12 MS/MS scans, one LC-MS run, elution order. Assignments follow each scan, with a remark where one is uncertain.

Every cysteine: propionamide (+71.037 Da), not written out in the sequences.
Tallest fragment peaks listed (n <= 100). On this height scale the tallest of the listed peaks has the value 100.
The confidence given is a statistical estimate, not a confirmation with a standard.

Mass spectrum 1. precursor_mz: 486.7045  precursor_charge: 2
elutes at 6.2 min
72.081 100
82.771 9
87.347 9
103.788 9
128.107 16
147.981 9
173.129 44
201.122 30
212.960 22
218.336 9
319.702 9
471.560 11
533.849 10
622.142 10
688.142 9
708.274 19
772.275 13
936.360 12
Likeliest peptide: VTDM[Oxidation]ESM[Oxidation]K
Reliability: 0.60
Ions assigned:
- 72.081: Imm-V
- 173.129: a2
- 201.122: b2
- 772.275: y6

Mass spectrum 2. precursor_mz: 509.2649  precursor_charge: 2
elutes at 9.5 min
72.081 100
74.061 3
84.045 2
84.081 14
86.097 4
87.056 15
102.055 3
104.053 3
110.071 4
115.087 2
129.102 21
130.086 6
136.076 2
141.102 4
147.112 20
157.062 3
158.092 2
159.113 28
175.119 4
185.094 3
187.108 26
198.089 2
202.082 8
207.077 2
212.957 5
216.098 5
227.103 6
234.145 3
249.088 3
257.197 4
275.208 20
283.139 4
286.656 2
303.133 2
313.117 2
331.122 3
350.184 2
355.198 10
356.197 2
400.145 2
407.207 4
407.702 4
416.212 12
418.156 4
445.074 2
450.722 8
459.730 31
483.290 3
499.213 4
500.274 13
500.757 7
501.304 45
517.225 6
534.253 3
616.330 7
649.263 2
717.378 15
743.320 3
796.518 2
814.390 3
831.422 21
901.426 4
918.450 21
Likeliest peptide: unidentified

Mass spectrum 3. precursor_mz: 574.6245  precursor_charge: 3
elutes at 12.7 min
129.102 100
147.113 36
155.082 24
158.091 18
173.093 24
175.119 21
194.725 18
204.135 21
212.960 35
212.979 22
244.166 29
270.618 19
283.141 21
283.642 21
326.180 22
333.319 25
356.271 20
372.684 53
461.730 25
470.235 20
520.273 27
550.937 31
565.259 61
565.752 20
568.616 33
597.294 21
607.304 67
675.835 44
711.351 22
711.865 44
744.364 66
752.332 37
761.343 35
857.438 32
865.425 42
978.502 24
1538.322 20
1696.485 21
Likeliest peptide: ATQAHENIIHSSGATGK
Reliability: 0.99
Molecular formula: C71H116N24O26
Error: +1.4 ppm
Matched intensity: 55%
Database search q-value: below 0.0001
Source protein: Zeta-crystallin (CRYZ, O97764)
Ions assigned:
- 129.102: y1-18
- 147.113: y1
- 155.082: b2-18
- 173.093: b2
- 204.135: y2
- 283.141: b3-18
- 372.684: y8^2+
- 520.273: y6
- 568.616: precursor-18^3+
- 607.304: y7
- 675.835: y13^2+
- 711.351: y14^2+
- 744.364: y8
- 752.332: b7
- 857.438: y9
- 865.425: b8
- 978.502: b9

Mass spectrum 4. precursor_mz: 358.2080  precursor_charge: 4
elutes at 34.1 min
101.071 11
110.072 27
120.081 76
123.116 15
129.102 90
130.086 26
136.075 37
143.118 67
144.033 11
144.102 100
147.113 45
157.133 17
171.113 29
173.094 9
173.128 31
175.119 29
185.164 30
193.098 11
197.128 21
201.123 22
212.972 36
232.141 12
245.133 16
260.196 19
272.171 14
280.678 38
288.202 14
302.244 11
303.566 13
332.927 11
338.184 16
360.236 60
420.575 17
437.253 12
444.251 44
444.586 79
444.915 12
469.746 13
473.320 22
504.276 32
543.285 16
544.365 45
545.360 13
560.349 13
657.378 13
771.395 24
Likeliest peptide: VALRSDLDSLKGR
Reliability: 0.95
Molecular formula: C60H108N20O20
Error: -1.4 ppm
Matched intensity: 27%
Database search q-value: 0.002
Source protein: Triokinase/FMN cyclase (TKFC, Q58DK4)
Ions assigned:
- 143.118: a2
- 171.113: b2
- 175.119: y1
- 232.141: y2
- 272.171: y5-17^2+
- 280.678: y5^2+
- 360.236: y3
- 420.575: y11^3+
- 444.251: y12^3+
- 473.320: y4
- 560.349: y5
- 657.378: y6-18

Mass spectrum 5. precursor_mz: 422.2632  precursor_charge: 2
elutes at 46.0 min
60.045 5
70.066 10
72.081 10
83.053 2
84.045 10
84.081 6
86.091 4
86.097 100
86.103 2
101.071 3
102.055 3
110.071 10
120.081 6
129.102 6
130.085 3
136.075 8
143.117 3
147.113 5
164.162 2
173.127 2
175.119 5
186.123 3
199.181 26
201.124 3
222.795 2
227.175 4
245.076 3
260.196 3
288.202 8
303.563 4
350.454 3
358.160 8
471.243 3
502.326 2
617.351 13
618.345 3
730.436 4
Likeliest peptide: LLDEILK
Reliability: 0.40
Not ruled out: IIDEILK (confidence 0.40); IIDELIK (confidence 0.10)
I/L variants: identical fragment masses.
Ions assigned (first sequence):
- 84.045: Imm-E-18
- 84.081: Imm-K-17
- 86.097: Imm-L/I
- 102.055: Imm-E
- 129.102: y1-18
- 130.085: y1-17
- 147.113: y1
- 199.181: a2
- 227.175: b2
- 245.076: internal DE
- 260.196: y2
- 358.160: internal LDE
- 471.243: b4
- 502.326: y4
- 617.351: y5
- 730.436: y6

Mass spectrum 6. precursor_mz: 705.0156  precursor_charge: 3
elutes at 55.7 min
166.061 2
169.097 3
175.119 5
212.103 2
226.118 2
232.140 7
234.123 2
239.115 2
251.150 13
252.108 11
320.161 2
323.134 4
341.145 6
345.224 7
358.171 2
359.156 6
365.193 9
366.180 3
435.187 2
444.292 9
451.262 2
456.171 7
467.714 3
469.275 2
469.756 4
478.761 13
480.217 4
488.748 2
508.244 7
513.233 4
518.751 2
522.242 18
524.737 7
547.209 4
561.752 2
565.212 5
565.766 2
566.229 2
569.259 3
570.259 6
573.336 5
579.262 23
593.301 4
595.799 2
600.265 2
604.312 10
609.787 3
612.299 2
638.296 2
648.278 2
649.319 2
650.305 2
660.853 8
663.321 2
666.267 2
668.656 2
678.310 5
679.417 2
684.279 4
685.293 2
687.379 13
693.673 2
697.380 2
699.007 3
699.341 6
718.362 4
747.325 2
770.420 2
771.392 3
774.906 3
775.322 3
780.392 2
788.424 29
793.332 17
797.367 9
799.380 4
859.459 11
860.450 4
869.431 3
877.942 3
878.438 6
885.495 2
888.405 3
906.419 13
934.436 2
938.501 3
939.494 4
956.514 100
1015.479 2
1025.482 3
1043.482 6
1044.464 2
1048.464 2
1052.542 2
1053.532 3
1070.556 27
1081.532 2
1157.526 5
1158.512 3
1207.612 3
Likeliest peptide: unidentified

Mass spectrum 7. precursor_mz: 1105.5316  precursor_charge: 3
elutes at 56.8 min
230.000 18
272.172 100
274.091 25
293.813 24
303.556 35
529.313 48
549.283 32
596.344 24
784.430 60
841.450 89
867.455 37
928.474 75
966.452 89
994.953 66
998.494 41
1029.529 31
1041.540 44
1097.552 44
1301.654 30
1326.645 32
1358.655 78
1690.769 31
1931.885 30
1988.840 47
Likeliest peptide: [Acetyl]-AASKPVEAAMVSAAGPGSGSGMGGGSATSGPGTGSLPR
Reliability: 0.90
Molecular formula: C135H224N42O51S2
Error: +1.9 ppm
Matched intensity: 80%
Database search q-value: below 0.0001
Source protein: Mitochondrial import receptor subunit TOM70 (TOMM70, Q08E34)
Ions assigned:
- 272.172: y2
- 529.313: y5
- 549.283: b11^2+
- 596.344: b6
- 784.430: y8
- 841.450: y9
- 867.455: b9
- 928.474: y10
- 966.452: y23^2+
- 994.953: y24^2+
- 998.494: b10
- 1029.529: y11
- 1097.552: b11
- 1301.654: y15
- 1358.655: y16
- 1690.769: y20
- 1931.885: y23

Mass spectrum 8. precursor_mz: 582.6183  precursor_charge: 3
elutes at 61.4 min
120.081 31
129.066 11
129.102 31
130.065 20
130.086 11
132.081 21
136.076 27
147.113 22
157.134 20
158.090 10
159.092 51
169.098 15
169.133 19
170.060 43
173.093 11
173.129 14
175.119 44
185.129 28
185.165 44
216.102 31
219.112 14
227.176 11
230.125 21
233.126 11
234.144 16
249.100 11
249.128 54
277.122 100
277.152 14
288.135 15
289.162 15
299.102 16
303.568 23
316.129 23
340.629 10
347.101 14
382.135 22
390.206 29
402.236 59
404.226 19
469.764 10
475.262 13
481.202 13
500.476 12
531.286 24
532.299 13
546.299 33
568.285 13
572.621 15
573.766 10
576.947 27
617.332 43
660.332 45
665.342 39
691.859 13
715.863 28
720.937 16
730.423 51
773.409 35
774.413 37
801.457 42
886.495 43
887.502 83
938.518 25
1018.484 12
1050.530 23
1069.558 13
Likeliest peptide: WETPYMHALAAAAASR
Reliability: 0.99
Molecular formula: C78H116N22O22S
Error: -1.4 ppm
Matched intensity: 30%
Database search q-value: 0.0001
Source protein: Guanidinoacetate N-methyltransferase (GAMT, Q2TBQ3)
Ions assigned:
- 136.076: Imm-Y
- 158.090: y1-17
- 159.092: Imm-W
- 175.119: y1
- 288.135: a2
- 316.129: b2
- 404.226: y4
- 469.764: y10^2+
- 475.262: y5
- 546.299: y6
- 576.947: precursor-17^3+
- 617.332: y7
- 665.342: y13^2+
- 715.863: y14^2+
- 730.423: y8
- 801.457: y9
- 938.518: y10
- 1069.558: y11

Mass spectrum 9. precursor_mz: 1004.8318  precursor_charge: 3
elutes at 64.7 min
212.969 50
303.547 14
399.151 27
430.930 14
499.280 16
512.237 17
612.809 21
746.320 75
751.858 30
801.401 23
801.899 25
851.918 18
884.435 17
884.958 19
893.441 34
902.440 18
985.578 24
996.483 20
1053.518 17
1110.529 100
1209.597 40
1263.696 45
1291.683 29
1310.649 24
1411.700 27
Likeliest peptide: HQFRPSFPASSPYVTTVGGTSFQNPFR
Reliability: 0.90
Molecular formula: C138H198N38O39
Error: +1.9 ppm
Matched intensity: 54%
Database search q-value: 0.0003
Source protein: Tripeptidyl-peptidase 1 (TPP1, Q0V8B6)
Ions assigned:
- 612.809: b11-18^2+
- 751.858: b13^2+
- 801.401: b14^2+
- 801.899: b14^2+ isotope
- 851.918: b15^2+
- 893.441: b16-18^2+
- 902.440: b16^2+
- 996.483: y8
- 1053.518: y9
- 1110.529: y10
- 1209.597: y11
- 1310.649: y12
- 1411.700: y13

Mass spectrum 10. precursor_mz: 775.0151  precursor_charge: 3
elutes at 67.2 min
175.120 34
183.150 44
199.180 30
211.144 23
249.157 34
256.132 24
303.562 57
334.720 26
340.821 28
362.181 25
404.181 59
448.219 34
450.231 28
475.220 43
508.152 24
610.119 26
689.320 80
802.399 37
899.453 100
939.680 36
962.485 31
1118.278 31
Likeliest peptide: no confident match

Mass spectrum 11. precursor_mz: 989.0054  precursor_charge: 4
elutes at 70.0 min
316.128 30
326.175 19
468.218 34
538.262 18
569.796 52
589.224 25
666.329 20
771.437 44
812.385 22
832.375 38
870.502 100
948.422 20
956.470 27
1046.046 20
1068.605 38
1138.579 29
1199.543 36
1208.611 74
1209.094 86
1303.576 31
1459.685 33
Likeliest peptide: no peptide assigned

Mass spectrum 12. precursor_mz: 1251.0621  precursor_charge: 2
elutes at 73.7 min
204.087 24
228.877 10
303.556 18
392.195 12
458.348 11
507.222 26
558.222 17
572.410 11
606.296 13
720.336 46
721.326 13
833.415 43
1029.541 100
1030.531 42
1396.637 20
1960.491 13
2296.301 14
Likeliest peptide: EVMDTWTNQM[Oxidation]GYPVLNVDNMK
Reliability: 0.90
Molecular formula: C107H165N27O36S3
Error: +1.0 ppm
Matched intensity: 64%
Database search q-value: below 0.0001
Source protein: Glutamyl aminopeptidase (ENPEP, Q32LQ0)
Ions assigned:
- 392.195: y3
- 507.222: y4
- 558.222: b5-18
- 606.296: y5
- 720.336: y6
- 833.415: y7
- 1029.541: y9
- 1396.637: y12

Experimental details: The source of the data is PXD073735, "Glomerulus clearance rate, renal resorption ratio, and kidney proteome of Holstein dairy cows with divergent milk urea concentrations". Origin (species): Bos taurus. Sample details: strain: German Holstein; material: kidney cortex and medulla; medium: total mixed ration, 15% crude protein. Digestion of the proteins employed trypsin. Instrument of acquisition: Q Exactive HF.